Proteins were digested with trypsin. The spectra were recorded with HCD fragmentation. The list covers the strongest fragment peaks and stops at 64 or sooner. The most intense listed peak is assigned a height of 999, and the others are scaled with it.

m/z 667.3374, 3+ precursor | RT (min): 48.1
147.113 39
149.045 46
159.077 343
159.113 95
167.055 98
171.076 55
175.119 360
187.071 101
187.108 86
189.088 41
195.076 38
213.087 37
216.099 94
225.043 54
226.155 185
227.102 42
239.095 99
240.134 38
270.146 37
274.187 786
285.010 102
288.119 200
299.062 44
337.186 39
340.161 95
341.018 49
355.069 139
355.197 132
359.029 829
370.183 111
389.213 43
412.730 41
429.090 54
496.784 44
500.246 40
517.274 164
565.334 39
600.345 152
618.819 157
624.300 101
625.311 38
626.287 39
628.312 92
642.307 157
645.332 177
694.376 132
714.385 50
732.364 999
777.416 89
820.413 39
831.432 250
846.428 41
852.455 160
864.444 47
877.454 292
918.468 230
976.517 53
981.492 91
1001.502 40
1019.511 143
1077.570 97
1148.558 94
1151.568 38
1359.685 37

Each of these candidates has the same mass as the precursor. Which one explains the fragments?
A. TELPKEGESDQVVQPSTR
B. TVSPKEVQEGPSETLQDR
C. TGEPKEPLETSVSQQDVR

C; TGEPKEPLETSVSQQDVR.

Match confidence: 0.99
Peaks accounted for: 175.119 y1, 274.187 y2, 389.213 y3, 517.274 y4, 645.332 y5, 732.364 y6, 831.432 y7, 918.468 y8, 1019.511 y9, 1148.558 y10, 159.077 b2, 288.119 b3, 642.307 b6, 370.183 b7++, 852.455 b8, 981.492 b9, 500.246 y4-NH3, 628.312 y5-NH3, 1001.502 y9-H2O, 624.300 b6-H2O, 1151.568 b11-H2O, 159.113 internal SV-CO, 171.076 internal TS-H2O, 187.071 internal GE, 187.108 internal SV, 189.088 internal TS, 216.099 internal SQ, 226.155 internal PK, 227.102 internal EP, 337.186 internal EPK-H2O, 355.197 internal EPK, 565.334 internal PKEPL, 694.376 internal PKEPLE